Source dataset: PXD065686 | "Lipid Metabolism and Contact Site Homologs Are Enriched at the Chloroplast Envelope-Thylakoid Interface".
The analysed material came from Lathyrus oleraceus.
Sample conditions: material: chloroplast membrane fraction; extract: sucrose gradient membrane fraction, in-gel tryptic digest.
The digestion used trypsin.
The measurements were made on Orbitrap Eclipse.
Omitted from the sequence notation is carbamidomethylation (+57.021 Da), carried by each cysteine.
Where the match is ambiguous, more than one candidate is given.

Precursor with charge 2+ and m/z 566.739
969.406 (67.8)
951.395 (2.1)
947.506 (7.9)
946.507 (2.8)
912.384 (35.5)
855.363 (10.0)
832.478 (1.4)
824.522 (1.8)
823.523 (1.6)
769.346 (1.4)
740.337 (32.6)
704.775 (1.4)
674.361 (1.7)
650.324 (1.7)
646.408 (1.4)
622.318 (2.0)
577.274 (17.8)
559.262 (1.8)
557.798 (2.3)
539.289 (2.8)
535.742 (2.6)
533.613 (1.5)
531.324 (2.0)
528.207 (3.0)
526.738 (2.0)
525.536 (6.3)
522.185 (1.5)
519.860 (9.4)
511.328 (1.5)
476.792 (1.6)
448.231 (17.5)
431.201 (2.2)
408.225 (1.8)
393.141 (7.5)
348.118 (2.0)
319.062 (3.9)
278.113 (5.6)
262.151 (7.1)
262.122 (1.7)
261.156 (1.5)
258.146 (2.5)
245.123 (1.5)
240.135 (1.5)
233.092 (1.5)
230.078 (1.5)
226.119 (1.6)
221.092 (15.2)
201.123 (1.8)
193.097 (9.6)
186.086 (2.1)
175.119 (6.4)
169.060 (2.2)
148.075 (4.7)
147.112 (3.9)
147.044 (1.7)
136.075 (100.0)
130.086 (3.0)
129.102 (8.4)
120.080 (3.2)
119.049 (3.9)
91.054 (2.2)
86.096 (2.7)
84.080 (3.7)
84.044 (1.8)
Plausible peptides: {"YGGDYEWSR": "99%"}
Modified residues: none | Formula: C51H65N13O17 | Calculated monoisotopic mass: 1131.4621 Da | Explained intensity: 74% | Backbone bonds with an ion: 8 of 8 | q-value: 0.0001 | Order taken from the database: none
Annotation:
y1 175.119
y2 262.151
y3 448.231
y4 577.274
y5 740.337
y6 855.363
y7 912.384
y8 969.406
b2 221.092
b3 278.113
b4 393.141
y2-NH3 245.123
y3-NH3 431.201
y4-H2O 559.262
y8-H2O 951.395
a2 193.097
int(GGD) 230.078
imm E-H2O 84.044
imm Y 136.075